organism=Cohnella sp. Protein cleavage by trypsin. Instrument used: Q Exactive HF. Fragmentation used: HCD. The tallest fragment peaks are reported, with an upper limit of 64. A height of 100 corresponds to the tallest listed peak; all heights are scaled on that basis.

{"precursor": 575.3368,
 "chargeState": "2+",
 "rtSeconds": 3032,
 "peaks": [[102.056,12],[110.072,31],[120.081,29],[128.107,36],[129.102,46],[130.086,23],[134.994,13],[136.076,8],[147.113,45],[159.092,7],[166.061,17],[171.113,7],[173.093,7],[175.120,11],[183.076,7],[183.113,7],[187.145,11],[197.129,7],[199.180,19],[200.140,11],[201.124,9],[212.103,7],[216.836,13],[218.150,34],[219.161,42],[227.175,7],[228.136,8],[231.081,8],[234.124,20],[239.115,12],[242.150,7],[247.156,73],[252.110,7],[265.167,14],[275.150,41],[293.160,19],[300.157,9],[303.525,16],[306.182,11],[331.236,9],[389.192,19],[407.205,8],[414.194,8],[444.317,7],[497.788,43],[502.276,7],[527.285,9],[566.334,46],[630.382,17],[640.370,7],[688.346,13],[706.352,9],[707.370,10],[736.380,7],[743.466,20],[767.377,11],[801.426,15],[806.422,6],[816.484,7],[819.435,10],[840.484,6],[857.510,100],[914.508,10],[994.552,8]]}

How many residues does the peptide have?
Residues: 10.

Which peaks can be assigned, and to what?
147.113 is y1, 218.150 is y2, 331.236 is y3, 444.317 is y4, 630.382 is y6, 743.466 is y7, 857.510 is y8, 497.788 is y9(2+), 293.160 is b2, 407.205 is b3, 706.352 is b6, 819.435 is b7, 502.276 is b9(2+), 129.102 is y1-H2O, 130.086 is y1-NH3, 200.140 is y2-H2O, 201.124 is y2-NH3, 840.484 is y8-NH3, 275.150 is b2-H2O, 389.192 is b3-H2O, 688.346 is b6-H2O, 801.426 is b7-H2O, 914.508 is b8-H2O, 128.107 is a1, 265.167 is a2, 566.334 is parent-H2O(2+), 171.113 is int. IG, 199.180 is int. LI-CO, 227.175 is int. LI, 228.136 is int. NI, 252.110 is int. HN, 300.157 is int. IGE, 102.056 is Imm-E, 110.072 is Imm-H

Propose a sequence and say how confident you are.
(ac)-IHNIGELIAK
Estimated probability: 0.85